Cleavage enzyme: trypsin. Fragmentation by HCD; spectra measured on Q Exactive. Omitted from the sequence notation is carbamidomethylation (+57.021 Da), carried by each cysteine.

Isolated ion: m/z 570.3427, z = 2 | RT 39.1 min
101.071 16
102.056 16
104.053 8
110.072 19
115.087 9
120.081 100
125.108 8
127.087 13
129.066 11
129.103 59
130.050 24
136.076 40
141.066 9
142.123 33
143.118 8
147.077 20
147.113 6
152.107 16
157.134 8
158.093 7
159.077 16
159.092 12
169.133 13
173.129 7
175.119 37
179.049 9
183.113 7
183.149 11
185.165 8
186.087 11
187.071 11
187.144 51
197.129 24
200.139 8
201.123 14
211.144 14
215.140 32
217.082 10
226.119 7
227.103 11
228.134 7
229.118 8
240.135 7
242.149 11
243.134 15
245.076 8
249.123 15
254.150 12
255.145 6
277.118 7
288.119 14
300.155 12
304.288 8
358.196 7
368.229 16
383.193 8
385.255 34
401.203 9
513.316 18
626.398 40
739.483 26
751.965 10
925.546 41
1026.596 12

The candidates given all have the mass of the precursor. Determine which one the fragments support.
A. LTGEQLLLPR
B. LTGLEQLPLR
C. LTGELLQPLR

Answer: C
How many b and y ions does each candidate match? 7 for A, 6 for B and 9 for C.

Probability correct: 0.99
Fragment ions:
* 175.119 = y1 +R
* 385.255 = y3 +PL
* 513.316 = y4 +Q
* 626.398 = y5 +L
* 739.483 = y6 +L
* 925.546 = y8 +GE
* 1026.596 = y9 +T
* 215.140 = b2 +LT
* 401.203 = b4 +GE
* 158.093 = y1-NH3
* 368.229 = y3-NH3
* 197.129 = b2-H2O
* 254.150 = b3-H2O
* 383.193 = b4-H2O
* 187.144 = a2
* 288.119 = internal TGE
* 300.155 = internal GEL
* 101.071 = immonium Q
* 102.056 = immonium E